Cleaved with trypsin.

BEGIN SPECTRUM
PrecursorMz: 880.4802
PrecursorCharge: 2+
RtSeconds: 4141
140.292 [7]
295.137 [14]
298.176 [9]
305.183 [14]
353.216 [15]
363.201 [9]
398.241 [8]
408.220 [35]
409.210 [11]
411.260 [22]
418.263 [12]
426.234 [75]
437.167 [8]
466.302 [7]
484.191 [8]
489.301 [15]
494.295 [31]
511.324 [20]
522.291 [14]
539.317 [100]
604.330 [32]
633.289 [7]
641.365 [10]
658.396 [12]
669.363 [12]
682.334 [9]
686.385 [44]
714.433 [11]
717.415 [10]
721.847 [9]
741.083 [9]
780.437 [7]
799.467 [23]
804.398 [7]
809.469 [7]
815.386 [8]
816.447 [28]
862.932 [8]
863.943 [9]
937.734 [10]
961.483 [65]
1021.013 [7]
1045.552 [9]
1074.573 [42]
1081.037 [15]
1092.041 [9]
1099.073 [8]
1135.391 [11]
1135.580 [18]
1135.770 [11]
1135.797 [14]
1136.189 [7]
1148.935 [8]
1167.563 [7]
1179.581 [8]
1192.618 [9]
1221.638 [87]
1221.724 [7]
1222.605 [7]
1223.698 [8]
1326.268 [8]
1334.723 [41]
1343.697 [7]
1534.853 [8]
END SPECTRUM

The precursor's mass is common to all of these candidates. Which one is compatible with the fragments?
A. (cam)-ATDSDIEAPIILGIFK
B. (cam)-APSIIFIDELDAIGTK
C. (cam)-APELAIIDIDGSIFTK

B, (cam)-APSIIFIDELDAIGTK. b and y ions that find a matching peak: 1 for A, 15 for B and 2 for C.

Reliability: fairly confident
Peak identities:
305.18,y(3) +GTK
418.26,y(4) +I
489.30,y(5) +A
604.33,y(6) +D
717.42,y(7) +L
961.48,y(9) +DE
1074.57,y(10) +I
1221.64,y(11) +F
1334.72,y(12) +I
1534.85,y(14) +SI
816.45,y(15)++ +P
426.23,b(4)
539.32,b(5) +I
686.39,b(6) +F
799.47,b(7) +I
295.14,b(3)-H2O
408.22,b(4)-H2O
398.24,a(4)
511.32,a(5)
658.40,a(6)
298.18,PSI internal
411.26,PSII internal